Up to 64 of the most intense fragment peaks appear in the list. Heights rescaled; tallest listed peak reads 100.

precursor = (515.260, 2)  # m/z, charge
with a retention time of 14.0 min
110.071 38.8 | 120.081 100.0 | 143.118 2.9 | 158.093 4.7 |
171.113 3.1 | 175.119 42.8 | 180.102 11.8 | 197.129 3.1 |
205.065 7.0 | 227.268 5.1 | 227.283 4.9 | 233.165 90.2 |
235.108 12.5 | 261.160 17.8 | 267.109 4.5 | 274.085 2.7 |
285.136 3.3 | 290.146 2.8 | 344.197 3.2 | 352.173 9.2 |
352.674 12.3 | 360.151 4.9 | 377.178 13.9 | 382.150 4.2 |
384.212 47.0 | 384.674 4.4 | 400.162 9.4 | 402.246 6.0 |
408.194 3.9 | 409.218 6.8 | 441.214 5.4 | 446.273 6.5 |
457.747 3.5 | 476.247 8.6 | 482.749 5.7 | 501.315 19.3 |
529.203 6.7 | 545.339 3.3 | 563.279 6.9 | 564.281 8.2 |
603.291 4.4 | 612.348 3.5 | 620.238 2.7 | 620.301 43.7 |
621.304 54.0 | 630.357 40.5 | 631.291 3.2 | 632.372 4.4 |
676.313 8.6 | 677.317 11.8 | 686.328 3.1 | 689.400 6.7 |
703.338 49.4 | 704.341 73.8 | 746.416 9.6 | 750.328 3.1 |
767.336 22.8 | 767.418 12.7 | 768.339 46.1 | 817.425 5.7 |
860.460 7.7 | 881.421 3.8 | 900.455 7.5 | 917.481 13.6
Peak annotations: 175.119 is y_1 +R | 402.246 is y_3 +VQ | 501.315 is y_4 +V | 630.357 is y_5 +E | 767.418 is y_6 +H | 384.212 is y_6^2 | 457.747 is y_7^2 +F | 400.162 is b_3 +DFH | 529.203 is b_4 +E | 158.093 is y_1-17 | 612.348 is y_5-18 | 382.150 is b_3-18 | 235.108 is a_2 | 110.071 is immonium H | 120.081 is immonium F
Peptide matches:
1. DFHEVVQR, near certain
Chemical formula: C45H68N14O14 | Calculated mass: 1028.5039 Da | Bond coverage: 6 of 7 | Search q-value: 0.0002 | Precursor neutral mass: 1028.505 Da | Termini: one end was not made by the enzyme | Order not shown by the fragments: V6-Q7

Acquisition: The protein sample was treated with trypsin for digestion. Fragmented by HCD.